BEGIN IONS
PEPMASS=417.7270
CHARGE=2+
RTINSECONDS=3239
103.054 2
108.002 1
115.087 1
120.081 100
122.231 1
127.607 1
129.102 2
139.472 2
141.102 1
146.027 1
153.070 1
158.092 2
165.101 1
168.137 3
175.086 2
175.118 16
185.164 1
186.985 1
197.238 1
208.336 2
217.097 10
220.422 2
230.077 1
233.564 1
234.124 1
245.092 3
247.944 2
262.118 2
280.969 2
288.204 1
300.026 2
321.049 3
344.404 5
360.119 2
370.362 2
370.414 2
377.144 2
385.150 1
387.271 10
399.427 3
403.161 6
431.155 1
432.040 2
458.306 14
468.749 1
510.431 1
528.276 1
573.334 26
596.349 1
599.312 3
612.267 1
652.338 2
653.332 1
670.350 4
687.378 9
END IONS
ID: FNDAVIR, probability 99%
PTMs: none; Chemical formula: C37H59N11O11; Calculated monoisotopic mass: 833.4396 Da; Matched intensity: 72%; Bond coverage: 6 of 6; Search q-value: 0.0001; Protein: Small ribosomal subunit protein bS6 (rpsF, P0A4D1); Location: 80-86; Precursor neutral mass: 833.439 Da; Residues the ladder does not order: none
Peak identities:
* 175.118 = y1 +R
* 288.204 = y2 +I
* 387.271 = y3 +V
* 458.306 = y4 +A
* 573.334 = y5 +D
* 687.378 = y6 +N
* 262.118 = b2 +FN
* 377.144 = b3 +D
* 158.092 = y1-NH3
* 670.350 = y6-NH3
* 245.092 = b2-NH3
* 360.119 = b3-NH3
* 431.155 = b4-NH3
* 234.124 = a2
* 230.077 = internal ND
* 120.081 = imm. F

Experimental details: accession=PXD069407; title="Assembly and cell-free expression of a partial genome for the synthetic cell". The sample: material: cell-free expression reaction (PURE system); time: 16 h at 37 °C; extract: tryptic digest. Digestion was done with trypsin. These spectra were measured on Q Exactive.